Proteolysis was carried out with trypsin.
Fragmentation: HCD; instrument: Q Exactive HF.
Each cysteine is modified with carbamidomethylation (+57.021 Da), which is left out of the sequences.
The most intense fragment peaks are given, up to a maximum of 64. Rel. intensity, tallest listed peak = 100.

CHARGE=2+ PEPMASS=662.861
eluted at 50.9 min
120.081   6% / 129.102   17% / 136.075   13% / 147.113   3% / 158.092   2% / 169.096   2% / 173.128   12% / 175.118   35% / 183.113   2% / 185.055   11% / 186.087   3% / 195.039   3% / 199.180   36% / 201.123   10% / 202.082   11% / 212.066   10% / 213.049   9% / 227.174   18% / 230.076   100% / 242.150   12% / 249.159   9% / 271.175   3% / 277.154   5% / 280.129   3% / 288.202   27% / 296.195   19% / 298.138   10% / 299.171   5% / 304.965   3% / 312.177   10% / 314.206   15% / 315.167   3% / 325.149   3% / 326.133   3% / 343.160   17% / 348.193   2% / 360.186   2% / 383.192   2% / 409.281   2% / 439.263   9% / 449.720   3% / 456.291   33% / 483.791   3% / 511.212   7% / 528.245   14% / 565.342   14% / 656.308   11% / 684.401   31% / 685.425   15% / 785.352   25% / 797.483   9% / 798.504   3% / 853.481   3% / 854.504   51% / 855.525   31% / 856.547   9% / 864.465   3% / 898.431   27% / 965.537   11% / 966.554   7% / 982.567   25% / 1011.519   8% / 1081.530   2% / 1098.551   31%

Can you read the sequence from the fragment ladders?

The precursor appears at m/z 662.861 with charge 2+; its neutral mass is 1323.707 Da.

y ladder, starting at 19.018 for water plus a proton, read from the C-terminus:
y1 175.118: +156.100 = R
y2 312.177: +137.059 = H
y 656.308: +344.131 = a gap, left open
y 785.352: +129.044 = E
y 898.431: +113.079 = L/I
y 1011.519: +113.088 = L/I
y 1098.551: +87.032 = S
Difference between MH+ and the last y ion: 226.16 = maybe L/I + L/I

The b ladder begins at 1.007 (a proton) and is read from the N-terminus:
b2 227.174: +226.167 = maybe L/I + L/I
b3 314.206: +87.032 = S

Result: (226.167 Da)SLLE(344.131 Da)HR, incomplete where a mass is shown. I and L are not distinguished.

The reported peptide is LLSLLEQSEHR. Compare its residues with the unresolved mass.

- LL: calculated 226.168, observed 226.167
- QSE: calculated 344.133, observed 344.131
The whole peptide comes to 1323.715 Da, against 1323.707 measured.

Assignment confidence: very high
Fragment ions: 158.09 -> y1-NH3, 175.12 -> y1, 199.18 -> a2, 227.17 -> b2, 296.20 -> b3-H2O, 312.18 -> y2, 314.21 -> b3, 409.28 -> b4-H2O, 449.72 -> y7^2, 656.31 -> y5, 785.35 -> y6, 898.43 -> y7, 1011.52 -> y8, 1081.53 -> y9-NH3, 1098.55 -> y9